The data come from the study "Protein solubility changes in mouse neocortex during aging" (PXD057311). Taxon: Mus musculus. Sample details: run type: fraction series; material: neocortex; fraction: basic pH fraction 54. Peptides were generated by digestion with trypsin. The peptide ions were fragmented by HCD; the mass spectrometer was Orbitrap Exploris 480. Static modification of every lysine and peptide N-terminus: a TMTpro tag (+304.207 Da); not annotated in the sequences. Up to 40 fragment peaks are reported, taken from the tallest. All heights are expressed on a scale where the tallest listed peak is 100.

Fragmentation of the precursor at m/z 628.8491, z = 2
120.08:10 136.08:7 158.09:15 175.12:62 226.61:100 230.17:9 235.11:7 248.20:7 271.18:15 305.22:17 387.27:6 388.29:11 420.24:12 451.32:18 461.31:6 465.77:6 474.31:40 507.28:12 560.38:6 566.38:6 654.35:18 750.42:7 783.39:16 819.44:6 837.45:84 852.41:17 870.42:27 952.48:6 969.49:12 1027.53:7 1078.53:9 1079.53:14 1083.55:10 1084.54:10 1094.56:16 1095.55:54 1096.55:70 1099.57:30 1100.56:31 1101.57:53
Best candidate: DSFESVIR
Conf.: 0.99
Mods: only the fixed ones
Elemental formula: C49[13C]7H90N12[15N]2O18
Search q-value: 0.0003
Identified fragments:
120.08 10 immonium F
136.08 7 ?
158.09 15 y1-NH3
175.12 62 y1
226.61 100 ?
230.17 9 ?
235.11 7 internal SF
248.20 7 ?
271.18 15 y2-NH3
305.22 17 whole tag
387.27 6 y3
388.29 11 ?
420.24 12 b1
451.32 18 ?
461.31 6 ?
465.77 6 ?
474.31 40 y4
507.28 12 b2
560.38 6 ?
566.38 6 ?
654.35 18 b3
750.42 7 y6
783.39 16 b4
819.44 6 y7-H2O
837.45 84 y7
852.41 17 b5-H2O
870.42 27 b5
952.48 6 ?
969.49 12 b6
1027.53 7 ?
1078.53 9 ?
1079.53 14 ?
1083.55 10 ?
1084.54 10 ?
1094.56 16 ?
1095.55 54 ?
1096.55 70 ?
1099.57 30 ?
1100.56 31 ?
1101.57 53 ?